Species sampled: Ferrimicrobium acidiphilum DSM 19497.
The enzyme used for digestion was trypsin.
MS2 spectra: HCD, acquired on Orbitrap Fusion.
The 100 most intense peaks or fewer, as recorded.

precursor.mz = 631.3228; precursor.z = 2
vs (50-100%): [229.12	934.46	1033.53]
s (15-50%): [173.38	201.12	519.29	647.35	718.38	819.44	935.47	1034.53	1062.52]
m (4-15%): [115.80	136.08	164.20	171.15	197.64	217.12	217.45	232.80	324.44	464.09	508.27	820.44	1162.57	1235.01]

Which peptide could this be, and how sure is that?
1. VEVDTAQSGSLR | firm, 99%

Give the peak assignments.
- a2, 201.12
- b2, 229.12
- y10-18(2+), 508.27
- y5, 519.29
- y6, 647.35
- y7, 718.38
- y8, 819.44
- y8 M+1, 820.44
- y9, 934.46
- y9 M+1, 935.47
- y10, 1033.53
- y10 M+1, 1034.53
- y11, 1162.57

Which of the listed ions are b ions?
b2.